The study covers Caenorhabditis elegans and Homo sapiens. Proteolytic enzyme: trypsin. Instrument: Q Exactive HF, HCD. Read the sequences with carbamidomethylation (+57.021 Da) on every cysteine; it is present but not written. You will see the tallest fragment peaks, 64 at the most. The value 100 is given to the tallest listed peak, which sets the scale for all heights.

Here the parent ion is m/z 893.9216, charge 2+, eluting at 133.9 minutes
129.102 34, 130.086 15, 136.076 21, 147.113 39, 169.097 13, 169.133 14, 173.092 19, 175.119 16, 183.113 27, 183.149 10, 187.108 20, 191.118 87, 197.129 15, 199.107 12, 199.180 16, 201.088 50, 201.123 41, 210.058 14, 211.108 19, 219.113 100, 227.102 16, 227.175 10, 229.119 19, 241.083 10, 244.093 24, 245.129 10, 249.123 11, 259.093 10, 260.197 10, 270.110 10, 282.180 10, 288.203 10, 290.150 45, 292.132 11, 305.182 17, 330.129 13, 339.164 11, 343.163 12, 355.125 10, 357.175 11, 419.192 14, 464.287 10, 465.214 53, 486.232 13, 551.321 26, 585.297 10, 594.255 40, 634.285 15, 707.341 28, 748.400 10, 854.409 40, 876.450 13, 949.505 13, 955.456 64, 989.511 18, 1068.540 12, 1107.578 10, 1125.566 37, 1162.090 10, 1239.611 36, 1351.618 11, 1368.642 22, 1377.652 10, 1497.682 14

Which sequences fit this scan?
#1 AFAEENGLTFLECSAK	0.99

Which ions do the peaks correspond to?
219.113 [b2] | 191.118 [a2] | 955.456 [y8] | 465.214 [y4] | 201.088 [internal AE] | 290.150 [b3] | 201.123 [y2-17] | 854.409 [y7] | 594.255 [y5] | 147.113 [y1] | 1125.566 [y10] | 1239.611 [y11] | 129.102 [y1-18] | 707.341 [y6] | 244.093 [internal EN] | 1368.642 [y12] | 173.092 [internal AE-28] | 305.182 [y3] | 130.086 [y1-17] | 1497.682 [y13] | 419.192 [b4] | 330.129 [internal AEE] | 1068.540 [y9] | 1351.618 [y12-17] | 249.123 [internal TF] | 241.083 [internal EE-18] | 259.093 [internal EE]

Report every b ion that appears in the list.
b2, b3 and b4.

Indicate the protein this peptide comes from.
Ras-related protein Rab-14 (rab-14, Q93874, Caenorhabditis elegans), residues 141 to 156.

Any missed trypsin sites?
No, none.

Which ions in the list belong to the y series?
y1, y3, y4, y5, y6, y7, y8, y9, y10, y11, y12 and y13.